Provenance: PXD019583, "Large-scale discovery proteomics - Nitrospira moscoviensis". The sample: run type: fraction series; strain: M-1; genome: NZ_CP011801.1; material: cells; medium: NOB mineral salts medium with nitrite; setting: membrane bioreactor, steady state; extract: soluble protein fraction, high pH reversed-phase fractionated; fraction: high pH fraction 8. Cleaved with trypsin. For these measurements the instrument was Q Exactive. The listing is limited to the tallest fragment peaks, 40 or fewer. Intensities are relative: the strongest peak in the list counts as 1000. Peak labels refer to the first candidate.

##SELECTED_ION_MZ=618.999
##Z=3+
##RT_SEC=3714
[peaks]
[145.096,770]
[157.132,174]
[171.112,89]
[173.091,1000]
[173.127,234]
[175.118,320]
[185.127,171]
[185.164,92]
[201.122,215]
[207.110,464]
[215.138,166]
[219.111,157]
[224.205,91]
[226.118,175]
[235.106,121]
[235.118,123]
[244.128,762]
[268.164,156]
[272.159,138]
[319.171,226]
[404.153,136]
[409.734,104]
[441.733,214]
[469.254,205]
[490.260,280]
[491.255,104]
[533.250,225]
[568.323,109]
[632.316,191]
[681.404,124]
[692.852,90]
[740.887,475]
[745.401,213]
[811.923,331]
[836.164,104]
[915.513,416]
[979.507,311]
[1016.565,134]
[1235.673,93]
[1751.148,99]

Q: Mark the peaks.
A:
- y1, 175.118
- y4, 533.250
- y5, 632.316
- y6, 745.401
- y7++, 441.733
- y8, 979.507
- y8++, 490.260
- b2, 173.091
- b3, 244.128
- y6-CH4SO, 681.404
- y7-CH4SO++, 409.734
- y8-CH4SO, 915.513
- y9-CH4SO, 1016.565
- y13-H2O++, 740.887
- b3-H2O, 226.118
- a2, 145.096
- AI-CO internal, 157.132
- VA internal, 171.112
- TV-CO internal, 173.127
- AI internal, 185.127
- TV internal, 201.122
- IT internal, 215.138
- AF internal, 219.111
- PH internal, 235.118
- TVA internal, 272.159

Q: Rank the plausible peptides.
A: TAAITVAFTPHLVPM[Oxidation]NR [99%]

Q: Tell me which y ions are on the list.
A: y1, y4, y5, y6, y7 and y8.

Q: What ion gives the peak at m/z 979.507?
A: m/z 979.507 = y8; the last 8 residues (PHLVPMNR), charge 1+.